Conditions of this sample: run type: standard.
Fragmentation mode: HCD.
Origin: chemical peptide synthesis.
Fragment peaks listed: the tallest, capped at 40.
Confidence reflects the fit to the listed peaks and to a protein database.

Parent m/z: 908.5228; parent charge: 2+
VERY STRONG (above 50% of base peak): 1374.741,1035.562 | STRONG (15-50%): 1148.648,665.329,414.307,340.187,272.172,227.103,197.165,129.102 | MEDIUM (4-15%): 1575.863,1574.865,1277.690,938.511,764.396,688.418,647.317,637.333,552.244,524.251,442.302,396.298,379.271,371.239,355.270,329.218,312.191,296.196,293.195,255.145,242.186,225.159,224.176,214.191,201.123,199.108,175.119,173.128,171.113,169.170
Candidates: {"KLSLPEIPSYGFLVPR": "99%"}
Elemental formula: C87H138N20O22
Intensity explained: 76%
Annotation: 175.119: y1 +R, 272.172: y2 +P, 371.239: y3 +V, 688.418: y6 +GFL, 938.511: y8 +SY, 1035.562: y9 +P, 1148.648: y10 +I, 1277.690: y11 +E, 1374.741: y12 +P, 1574.865: y14 +SL, 242.186: b2 +KL, 329.218: b3 +S, 442.302: b4 +L, 255.145: y2-NH3, 224.176: b2-H2O, 225.159: b2-NH3, 312.191: b3-NH3, 214.191: a2, 414.307: a4, 173.128: internal LS-CO, 199.108: internal PE-CO, 201.123: internal LS, 227.103: internal PE, 340.187: internal LPE, 552.244: internal PSYGF, 665.329: internal PSYGFL, 1575.863: y14 iso1